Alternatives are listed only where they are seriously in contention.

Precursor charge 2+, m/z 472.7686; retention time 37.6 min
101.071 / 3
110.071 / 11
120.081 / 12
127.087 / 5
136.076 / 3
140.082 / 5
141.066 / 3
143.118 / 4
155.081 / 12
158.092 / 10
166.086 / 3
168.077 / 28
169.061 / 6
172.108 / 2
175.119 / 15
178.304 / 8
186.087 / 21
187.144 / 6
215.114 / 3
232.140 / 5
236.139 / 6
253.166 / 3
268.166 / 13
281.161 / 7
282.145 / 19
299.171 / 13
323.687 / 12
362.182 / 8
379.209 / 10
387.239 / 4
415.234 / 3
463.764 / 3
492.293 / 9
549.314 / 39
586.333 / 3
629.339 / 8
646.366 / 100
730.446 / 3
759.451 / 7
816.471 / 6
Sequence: QGLPGLFGR (prob. 99%)
Modifications: none | Formula: C43H69N13O11 | Calculated monoisotopic mass: 943.5240 Da | Precursor error: -1.4 ppm | Bonds covered: 8 of 8 | Protein match: Collagen IV NC1 domain-containing protein (O3P69_006573, A0AAW0U358) | Observed mass: 943.523 Da
Fragment matches:
101.071: a1
120.081: Imm-F
127.087: internal PG-CO
155.081: internal PG
158.092: a2
168.077: b2-H2O
169.061: b2-NH3
175.119: y1
186.087: b2
215.114: y2-NH3
232.140: y2
268.166: internal GLP
281.161: b3-H2O
282.145: b3-NH3
299.171: b3
323.687: y6^2
362.182: y3-NH3
379.209: y3
415.234: internal PGLF
463.764: p-H2O^2
492.293: y4
549.314: y5
629.339: y6-NH3
646.366: y6
759.451: y7
816.471: y8

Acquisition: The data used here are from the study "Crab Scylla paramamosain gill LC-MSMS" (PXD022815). Species: Scylla paramamosain. Enzyme used for proteolysis: trypsin. Run on Orbitrap Fusion Lumos, fragmented with HCD.